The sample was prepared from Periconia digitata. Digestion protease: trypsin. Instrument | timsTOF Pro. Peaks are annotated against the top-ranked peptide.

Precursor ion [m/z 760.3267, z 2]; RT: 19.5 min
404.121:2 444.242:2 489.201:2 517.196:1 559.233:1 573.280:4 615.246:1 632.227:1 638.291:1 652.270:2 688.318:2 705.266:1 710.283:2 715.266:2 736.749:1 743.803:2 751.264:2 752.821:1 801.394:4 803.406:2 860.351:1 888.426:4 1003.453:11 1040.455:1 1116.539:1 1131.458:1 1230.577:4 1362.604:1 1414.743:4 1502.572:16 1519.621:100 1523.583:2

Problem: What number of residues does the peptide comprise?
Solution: A total of 13 residues.

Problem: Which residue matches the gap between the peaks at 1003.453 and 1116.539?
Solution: The step is 113.086; leucine or isoleucine (L/I) has residue mass 113.084 and matches it.

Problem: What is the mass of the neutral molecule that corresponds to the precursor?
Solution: The expression (m/z − 1.00728) × 2 evaluates to 1518.639 Da.

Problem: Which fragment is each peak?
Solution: y4 (444.242), y5 +E (573.280), y7 +LD (801.394), y8 +S (888.426), y9 +D (1003.453), y10 +L (1116.539), y11 +N (1230.577), b3 +C[Carbamidomethyl]EN (404.121), b5 +LD (632.227)

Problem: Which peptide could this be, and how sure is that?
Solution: C[Carbamidomethyl]ENLDSLDEPEAK
Probability: 0.99

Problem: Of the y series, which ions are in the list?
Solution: y4, y5, y7, y8, y9, y10 and y11.

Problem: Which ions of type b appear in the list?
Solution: b3 and b5.

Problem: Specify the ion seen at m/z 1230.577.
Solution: At m/z 1230.577: y11, corresponding to the last 11 residues (NLDSLDEPEAK), charge 1+.

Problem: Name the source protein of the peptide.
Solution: AP complex subunit beta (PDIGIT_LOCUS10779, A0A9W4UKI1), residues 438 to 450.